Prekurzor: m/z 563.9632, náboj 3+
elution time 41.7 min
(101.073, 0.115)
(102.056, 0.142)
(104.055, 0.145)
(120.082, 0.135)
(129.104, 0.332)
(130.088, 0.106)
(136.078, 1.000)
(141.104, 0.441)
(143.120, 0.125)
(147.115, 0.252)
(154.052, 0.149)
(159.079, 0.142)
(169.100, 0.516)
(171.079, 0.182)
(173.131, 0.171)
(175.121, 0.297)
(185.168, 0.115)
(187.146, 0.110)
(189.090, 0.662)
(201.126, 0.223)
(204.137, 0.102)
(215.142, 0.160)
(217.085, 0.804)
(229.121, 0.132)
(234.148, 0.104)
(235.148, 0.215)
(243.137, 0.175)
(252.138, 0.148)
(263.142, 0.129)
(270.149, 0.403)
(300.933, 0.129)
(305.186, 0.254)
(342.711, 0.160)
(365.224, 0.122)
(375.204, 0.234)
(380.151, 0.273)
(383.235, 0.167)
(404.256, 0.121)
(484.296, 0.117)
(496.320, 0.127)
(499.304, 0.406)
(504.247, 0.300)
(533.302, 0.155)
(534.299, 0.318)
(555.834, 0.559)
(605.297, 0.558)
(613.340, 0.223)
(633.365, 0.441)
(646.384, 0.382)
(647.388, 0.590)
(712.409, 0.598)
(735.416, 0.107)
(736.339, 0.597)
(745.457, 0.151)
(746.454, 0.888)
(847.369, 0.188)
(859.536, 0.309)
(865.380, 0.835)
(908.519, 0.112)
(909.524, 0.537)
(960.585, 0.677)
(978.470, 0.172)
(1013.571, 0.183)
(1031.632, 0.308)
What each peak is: y7 865.38 | b7 712.41 | y6 736.34 | y5 605.30 | y4 504.25 | y1 175.12 | y3 375.20 | b6 613.34 | a2 201.13 | y7-H2O 847.37 | y8 978.47 | imm(M) 104.06 | imm(E) 102.06 | b2 229.12 | imm(Q) 101.07
Candidates: {"IDKAGQVIEMTEAER": "very high"}
Formula: C70H120N20O26S
Precursor error: +16.2 ppm
Cleavages seen: 9 of 14
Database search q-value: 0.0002
Order not fixed by the main ion series: I1-D2, K3-Q6, A13-E14
Looks chimeric with: SEYVIEVTGK, charge 2, m/z 562.80; its peaks: y1 147.12 | y2 204.14 | b2 217.09 | y3 305.19 | b3 380.15 | y4 404.26 | y5 533.30 | y6 646.38 | y7 745.46 | y8 908.52

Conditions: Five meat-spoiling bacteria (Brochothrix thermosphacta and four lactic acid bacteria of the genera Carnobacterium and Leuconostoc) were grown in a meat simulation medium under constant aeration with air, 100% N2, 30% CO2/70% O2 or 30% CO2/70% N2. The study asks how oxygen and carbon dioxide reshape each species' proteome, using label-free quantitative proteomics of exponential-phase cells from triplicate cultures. Recorded for this sample: material: bacterial cells; medium: meat simulation medium; time: exponential growth phase. The enzyme used for digestion was trypsin. Fragment spectra were generated by HCD and measured on Q Exactive HF-X.